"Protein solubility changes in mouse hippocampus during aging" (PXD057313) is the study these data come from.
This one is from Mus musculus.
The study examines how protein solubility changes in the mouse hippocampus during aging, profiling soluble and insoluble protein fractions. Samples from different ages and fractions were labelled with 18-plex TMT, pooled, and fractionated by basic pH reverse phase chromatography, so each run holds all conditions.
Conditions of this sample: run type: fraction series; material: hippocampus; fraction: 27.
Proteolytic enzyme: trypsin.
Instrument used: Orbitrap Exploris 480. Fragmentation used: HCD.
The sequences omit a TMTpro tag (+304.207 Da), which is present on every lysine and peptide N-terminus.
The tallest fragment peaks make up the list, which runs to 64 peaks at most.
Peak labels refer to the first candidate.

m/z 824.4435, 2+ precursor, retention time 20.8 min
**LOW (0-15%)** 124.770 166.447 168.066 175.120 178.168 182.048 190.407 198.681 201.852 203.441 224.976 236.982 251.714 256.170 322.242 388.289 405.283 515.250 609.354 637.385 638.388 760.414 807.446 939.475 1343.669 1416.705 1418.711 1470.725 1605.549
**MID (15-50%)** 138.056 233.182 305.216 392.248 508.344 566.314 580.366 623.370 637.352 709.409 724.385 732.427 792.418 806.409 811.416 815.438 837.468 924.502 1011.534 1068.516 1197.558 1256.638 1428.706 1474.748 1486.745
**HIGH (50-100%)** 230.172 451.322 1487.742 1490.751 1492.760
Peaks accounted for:
451.322	y_1 +K
580.366	y_2 +E
709.409	y_3 +E
837.468	y_4 +Q
924.502	y_5 +S
1011.534	y_6 +S
1256.638	y_9 +SSA
392.248	b_1 +S
566.314	b_3 +SS
637.352	b_4 +A
724.385	b_5 +S
811.416	b_6 +S
939.475	b_7 +Q
1068.516	b_8 +E
1197.558	b_9 +E
609.354	a_4
815.438	precursor-18^2+
305.216	tag ion
Call: SSSASSQEEK
Match probability: 99%
Elemental formula: C55[13C]14H116N14[15N]4O27
Monoisotopic mass: 1646.8608 Da
Error: +7.0 ppm
From protein: Tuberin (Tsc2, Q61037)
Residues: 1338-1347
Observed mass: 1646.872 Da